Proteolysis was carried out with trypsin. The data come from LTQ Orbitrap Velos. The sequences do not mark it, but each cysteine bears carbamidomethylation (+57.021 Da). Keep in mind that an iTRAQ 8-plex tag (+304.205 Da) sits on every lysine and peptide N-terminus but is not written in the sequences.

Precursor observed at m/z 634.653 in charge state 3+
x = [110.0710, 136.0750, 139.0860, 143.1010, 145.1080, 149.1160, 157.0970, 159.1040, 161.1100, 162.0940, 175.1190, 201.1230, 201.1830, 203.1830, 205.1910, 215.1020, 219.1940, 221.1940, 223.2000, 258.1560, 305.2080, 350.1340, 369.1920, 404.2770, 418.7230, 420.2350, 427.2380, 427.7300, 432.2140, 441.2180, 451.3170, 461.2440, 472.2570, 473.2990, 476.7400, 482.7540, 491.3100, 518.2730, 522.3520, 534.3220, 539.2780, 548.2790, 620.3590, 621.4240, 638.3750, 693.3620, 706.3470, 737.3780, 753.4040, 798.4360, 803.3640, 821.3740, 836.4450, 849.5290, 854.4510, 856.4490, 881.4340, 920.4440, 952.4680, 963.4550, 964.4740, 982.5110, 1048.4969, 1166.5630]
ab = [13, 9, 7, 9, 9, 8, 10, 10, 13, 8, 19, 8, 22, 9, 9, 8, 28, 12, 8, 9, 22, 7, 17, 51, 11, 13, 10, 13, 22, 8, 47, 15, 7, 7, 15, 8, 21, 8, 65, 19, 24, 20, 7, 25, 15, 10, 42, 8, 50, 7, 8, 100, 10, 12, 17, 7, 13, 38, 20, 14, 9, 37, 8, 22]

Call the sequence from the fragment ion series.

Precursor m/z 634.653 at 3+ works out to 1900.937 Da neutral mass.

The y series goes from the C-terminus, and its starting value is water plus a proton (19.018):
y1 175.1190: +156.1012 = R
y 461.2440: +286.1250 = a gap, left open
y 548.2790: +87.0350 = S
y 706.3470: +158.0680 = perhaps A + S, or G + T (order unknown)
y 821.3740: +115.0270 = D
y 920.4440: +99.0700 = V
y 1048.4969: +128.0529 = Q
MH+ exceeds the last y ion by 853.45, corresponding to a gap, left open

Here is the b series, read from the N-terminus and starting from a proton (1.007):
b1 404.2770: +403.2697 = V with the terminal +304.21
b2 491.3100: +87.0330 = S
b3 638.3750: +147.0650 = F
b4 753.4040: +115.0290 = D
b5 854.4510: +101.0470 = T
b6 982.5110: +128.0600 = Q

These singly charged ions give only part of the sequence: VSFDTQVD[158.0680]S[286.1250]R.

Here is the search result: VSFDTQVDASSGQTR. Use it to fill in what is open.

The gap of 158.0680 is AS, calculated 158.069.
The gap of 286.1250 is GQT, calculated 286.128.
Its calculated mass is 1900.943 Da, and the precursor gives 1900.937.

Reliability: 99%
Annotation: 175.12 = y1; 215.10 = VD internal; 258.16 = y2-H2O; 350.13 = SFD internal; 404.28 = b1; 461.24 = y4; 473.30 = b2-H2O; 491.31 = b2; 548.28 = y5; 620.36 = b3-H2O; 638.38 = b3; 706.35 = y7; 753.40 = b4; 803.36 = y8-H2O; 821.37 = y8; 836.45 = b5-H2O; 854.45 = b5; 920.44 = y9; 982.51 = b6; 1048.50 = y10